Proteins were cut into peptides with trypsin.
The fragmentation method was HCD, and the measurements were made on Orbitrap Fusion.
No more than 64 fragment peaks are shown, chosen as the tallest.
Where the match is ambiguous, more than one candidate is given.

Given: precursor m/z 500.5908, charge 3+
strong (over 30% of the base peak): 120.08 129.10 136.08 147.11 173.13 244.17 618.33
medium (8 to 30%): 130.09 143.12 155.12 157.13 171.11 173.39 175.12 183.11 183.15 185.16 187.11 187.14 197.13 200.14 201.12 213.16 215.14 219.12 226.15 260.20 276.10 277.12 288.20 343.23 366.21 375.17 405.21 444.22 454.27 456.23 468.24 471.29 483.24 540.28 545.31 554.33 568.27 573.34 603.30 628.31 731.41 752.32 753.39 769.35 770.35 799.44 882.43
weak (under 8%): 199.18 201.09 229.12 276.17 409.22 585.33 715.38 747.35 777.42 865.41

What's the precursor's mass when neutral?
A neutral mass of 1498.751 Da follows from (m/z − 1.00728) × 3.

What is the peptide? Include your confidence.
KFEYSNIM(+15.99)QVPK (0.99)

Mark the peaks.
[(120.08, "Imm-F"), (129.10, "y1-H2O"), (130.09, "y1-NH3"), (136.08, "Imm-Y"), (147.11, "y1"), (197.13, "internal-VP"), (226.15, "y2-H2O"), (244.17, "y2"), (276.10, "internal-M(+15.99)Q"), (276.17, "b2"), (277.12, "internal-FE"), (343.23, "y3"), (366.21, "y6++"), (375.17, "internal-NIM(+15.99)"), (405.21, "b3"), (454.27, "y4-NH3"), (471.29, "y4"), (540.28, "a4"), (554.33, "y5-CH4SO"), (568.27, "b4"), (618.33, "y5"), (731.41, "y6"), (752.32, "b6-NH3"), (769.35, "b6"), (865.41, "b7-NH3"), (882.43, "b7")]

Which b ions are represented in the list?
b2, b3, b4, b6 and b7.

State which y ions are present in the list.
y1, y2, y3, y4, y5 and y6.

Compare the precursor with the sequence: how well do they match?
The theoretical value, m/z 500.5903, yields a relative error of +1.0 ppm.